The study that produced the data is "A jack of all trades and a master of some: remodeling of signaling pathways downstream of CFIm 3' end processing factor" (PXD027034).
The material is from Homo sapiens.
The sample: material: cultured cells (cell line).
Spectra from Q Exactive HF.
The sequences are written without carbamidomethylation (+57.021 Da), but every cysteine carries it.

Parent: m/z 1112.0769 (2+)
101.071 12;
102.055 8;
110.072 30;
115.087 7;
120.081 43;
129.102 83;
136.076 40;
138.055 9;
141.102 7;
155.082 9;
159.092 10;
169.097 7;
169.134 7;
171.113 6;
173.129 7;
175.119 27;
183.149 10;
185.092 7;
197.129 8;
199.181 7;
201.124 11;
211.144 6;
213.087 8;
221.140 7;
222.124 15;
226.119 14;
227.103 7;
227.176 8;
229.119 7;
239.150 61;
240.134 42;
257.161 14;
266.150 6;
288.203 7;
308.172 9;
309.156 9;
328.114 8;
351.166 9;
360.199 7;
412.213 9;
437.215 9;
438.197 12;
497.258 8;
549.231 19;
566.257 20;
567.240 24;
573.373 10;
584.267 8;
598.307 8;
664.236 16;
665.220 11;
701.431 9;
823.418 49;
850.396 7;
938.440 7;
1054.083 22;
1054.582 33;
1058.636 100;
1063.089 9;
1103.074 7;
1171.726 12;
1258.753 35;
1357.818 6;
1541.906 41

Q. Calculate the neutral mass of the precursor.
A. 2222.139 Da = 2 × (m/z − 1.00728).

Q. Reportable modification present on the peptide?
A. Yes, modified as follows: phosphorylation on S3.

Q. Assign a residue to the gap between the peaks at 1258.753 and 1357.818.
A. A gap of 99.065 fits valine (V), residue mass 99.068.

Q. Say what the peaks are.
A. a1 101.071 | E immonium 102.055 | F immonium 120.081 | int. SI-28 173.129 | y1 175.119 | int. IP-28 183.149 | int. PS 185.092 | int. LL-28 199.181 | int. SI 201.124 | int. IP 211.144 | int. EP 227.103 | int. LL 227.176 | b2-18 239.150 | b2-17 240.134 | b2 257.161 | y2 288.203 | y5 573.373 | b5-98 584.267 | b5-18 664.236 | b5-17 665.220 | y6 701.431 | y9 1058.636 | p-98^2 1063.089 | p-18^2 1103.074 | y10 1171.726 | y11 1258.753 | y12 1357.818 | y14 1541.906

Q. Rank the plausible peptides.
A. QKS(ph)EEPSVSIPFLQTALLR
Probability correct: 99%